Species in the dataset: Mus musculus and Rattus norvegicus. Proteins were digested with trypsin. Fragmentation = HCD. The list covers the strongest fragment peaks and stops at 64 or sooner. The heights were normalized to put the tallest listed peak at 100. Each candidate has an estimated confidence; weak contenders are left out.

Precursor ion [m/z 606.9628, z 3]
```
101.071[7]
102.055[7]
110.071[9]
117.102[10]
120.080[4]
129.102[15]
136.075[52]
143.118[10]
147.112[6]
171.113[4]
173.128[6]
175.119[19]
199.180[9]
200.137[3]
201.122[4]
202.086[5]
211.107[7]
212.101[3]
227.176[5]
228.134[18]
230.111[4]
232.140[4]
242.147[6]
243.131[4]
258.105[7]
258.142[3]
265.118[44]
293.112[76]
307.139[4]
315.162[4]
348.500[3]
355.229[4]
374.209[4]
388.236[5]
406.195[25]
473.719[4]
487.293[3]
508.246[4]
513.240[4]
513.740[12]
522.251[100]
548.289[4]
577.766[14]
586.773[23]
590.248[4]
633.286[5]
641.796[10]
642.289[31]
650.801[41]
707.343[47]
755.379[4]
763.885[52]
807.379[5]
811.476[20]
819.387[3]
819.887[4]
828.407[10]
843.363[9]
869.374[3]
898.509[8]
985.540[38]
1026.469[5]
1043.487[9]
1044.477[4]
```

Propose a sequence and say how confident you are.
YELLQEPGGGGGSGEGRR - very strong, 99%

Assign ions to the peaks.
101.07 = Q immonium, 102.06 = E immonium, 136.08 = Y immonium, 175.12 = y1, 199.18 = LL-CO internal, 202.09 = GGS internal, 212.10 = PGG internal, 227.18 = LL internal, 230.11 = QE-CO internal, 242.15 = LQ internal, 243.13 = EL internal, 258.11 = QE internal, 265.12 = a2, 293.11 = b2, 355.23 = LLQ internal, 388.24 = y3, 406.20 = b3, 513.74 = y12-NH3++, 522.25 = y12++, 577.77 = y13-H2O++, 586.77 = y13++, 641.80 = y14-H2O++, 642.29 = y14-NH3++, 650.80 = y14++, 707.34 = y15++, 755.38 = y16-NH3++, 763.89 = y16++, 819.89 = y17-NH3++, 828.41 = y17++, 1043.49 = y12, 1044.48 = y12 13C
Apparently also in the isolation window: VQSSPNLLAAGR (2+, m/z 606.84): 228.13 = b2, 232.14 = y2, 315.16 = b3, 374.21 = y4, 487.29 = y5, 811.48 = y8, 898.51 = y9, 985.54 = y10